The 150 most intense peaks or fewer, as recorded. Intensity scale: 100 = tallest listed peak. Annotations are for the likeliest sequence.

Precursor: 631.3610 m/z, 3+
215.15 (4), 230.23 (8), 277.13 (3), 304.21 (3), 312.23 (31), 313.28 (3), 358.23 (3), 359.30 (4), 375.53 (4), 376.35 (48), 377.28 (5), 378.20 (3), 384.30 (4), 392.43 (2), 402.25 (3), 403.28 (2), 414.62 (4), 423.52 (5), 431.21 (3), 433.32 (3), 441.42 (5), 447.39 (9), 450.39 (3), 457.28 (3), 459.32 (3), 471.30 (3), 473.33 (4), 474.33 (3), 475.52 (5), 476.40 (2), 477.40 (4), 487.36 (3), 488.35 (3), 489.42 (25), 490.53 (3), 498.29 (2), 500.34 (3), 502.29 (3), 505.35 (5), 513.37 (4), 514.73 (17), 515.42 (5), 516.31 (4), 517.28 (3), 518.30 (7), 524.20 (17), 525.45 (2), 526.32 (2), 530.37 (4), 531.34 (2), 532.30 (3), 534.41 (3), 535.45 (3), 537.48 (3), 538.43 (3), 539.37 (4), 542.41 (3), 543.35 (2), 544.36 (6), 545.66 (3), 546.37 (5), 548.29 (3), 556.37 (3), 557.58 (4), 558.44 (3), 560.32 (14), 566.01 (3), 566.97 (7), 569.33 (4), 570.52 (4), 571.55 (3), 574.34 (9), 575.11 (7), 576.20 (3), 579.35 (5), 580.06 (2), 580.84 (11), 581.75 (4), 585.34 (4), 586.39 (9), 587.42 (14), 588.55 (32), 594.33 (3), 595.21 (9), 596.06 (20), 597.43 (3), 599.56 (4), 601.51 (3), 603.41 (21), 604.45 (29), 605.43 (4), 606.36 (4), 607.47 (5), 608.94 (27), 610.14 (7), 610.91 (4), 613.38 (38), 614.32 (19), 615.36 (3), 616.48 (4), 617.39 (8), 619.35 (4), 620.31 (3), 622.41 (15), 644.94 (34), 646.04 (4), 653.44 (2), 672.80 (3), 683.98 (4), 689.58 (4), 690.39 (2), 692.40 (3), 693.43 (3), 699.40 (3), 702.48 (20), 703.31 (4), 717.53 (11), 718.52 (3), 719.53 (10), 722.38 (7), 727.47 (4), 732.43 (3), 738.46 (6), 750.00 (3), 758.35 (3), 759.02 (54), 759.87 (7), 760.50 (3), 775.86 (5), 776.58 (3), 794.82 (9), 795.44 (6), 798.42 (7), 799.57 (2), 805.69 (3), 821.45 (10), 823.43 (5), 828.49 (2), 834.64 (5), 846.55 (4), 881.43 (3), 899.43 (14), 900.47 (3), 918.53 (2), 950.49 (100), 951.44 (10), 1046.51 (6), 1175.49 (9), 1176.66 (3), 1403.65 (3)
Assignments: 376.35 [y1 +K(tmt)] | 489.42 [y2 +L] | 604.45 [y3 +D] | 717.53 [y4 +I] | 846.55 [y5 +E] | 727.47 [b4] | 798.42 [b5 +A] | 899.43 [b6 +T] | 1046.51 [b7 +F] | 524.20 [b7^2] | 588.55 [b8^2 +E] | 644.94 [b9^2 +I] | 702.48 [b10^2 +D] | 759.02 [b11^2 +L] | 587.42 [y3-17] | 574.34 [y8-18^2] | 514.73 [b7-18^2] | 586.39 [a3 or y3-18] | 377.28 [y1 isotope] | 490.53 [y2 isotope] | 605.43 [y3 isotope] | 718.52 [y4 isotope] | 799.57 [b5 isotope] | 900.47 [b6 isotope]
Match: (tmt)-VC(nem)GLATFEIDLK(tmt)
Estimated confidence: 0.99
Could also be: n/a
Molecular formula: C81[13C]8H144N16[15N]2O24S | Explained intensity: 33% | Bonds covered: 8 of 11 | Protein match: Density-regulated protein (Denr, Q9CQJ6) | Protein positions: 131-142 | Observed mass: 1891.061 Da | Order taken from the database: V1-L4

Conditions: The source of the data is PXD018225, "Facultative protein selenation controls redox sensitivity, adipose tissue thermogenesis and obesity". The analysed material came from Mus musculus. Proteins were digested with trypsin. Spectra were recorded on LTQ Orbitrap Velos using CID fragmentation. Fragment masses are of low resolution, good to about 0.5 m/z.